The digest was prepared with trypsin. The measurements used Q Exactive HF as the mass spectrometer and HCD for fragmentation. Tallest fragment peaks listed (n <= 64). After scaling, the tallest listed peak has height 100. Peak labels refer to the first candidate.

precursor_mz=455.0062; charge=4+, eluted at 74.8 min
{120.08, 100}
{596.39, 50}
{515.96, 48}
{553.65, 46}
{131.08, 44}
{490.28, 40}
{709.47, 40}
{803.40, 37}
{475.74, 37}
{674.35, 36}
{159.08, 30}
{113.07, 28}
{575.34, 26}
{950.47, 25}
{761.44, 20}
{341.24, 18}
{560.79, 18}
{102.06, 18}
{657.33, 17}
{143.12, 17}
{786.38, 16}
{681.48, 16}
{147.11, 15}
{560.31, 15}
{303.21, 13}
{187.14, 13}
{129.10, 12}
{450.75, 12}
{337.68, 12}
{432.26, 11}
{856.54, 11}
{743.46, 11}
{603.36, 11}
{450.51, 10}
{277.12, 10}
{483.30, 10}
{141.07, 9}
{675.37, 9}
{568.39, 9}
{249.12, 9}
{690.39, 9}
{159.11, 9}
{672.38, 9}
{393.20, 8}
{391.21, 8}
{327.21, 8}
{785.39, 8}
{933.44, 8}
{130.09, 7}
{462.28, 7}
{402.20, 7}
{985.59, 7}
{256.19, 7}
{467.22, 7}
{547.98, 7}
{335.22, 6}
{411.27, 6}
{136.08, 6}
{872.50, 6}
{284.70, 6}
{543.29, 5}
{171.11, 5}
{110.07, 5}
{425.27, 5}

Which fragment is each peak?
147.11 → y1+
303.21 → y2+
432.26 → y3+
560.31 → y4+
674.35 → y5+
337.68 → y5++
803.40 → y6+
402.20 → y6++
950.47 → y7+
475.74 → y7++
560.79 → y9++
515.96 → y13+++
553.65 → y14+++
159.08 → b2+
129.10 → y1-H2O+
130.09 → y1-NH3+
543.29 → y4-NH3+
657.33 → y5-NH3+
785.39 → y6-H2O+
786.38 → y6-NH3+
393.20 → y6-H2O++
933.44 → y7-NH3+
467.22 → y7-NH3++
141.07 → b2-H2O+
425.27 → b9-H2O++
131.08 → a2+
450.51 → prec-H2O++++
450.75 → prec-NH3++++
143.12 → LG-CO internal
171.11 → LG internal
249.12 → FE-CO internal
277.12 → FE internal
327.21 → LGR internal
102.06 → immonium E
120.08 → immonium F

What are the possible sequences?
* GTLGRLVGIFENQERK (0.99)

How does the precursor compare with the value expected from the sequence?
The calculated m/z comes out at 455.0062, for an error of +0.1 ppm.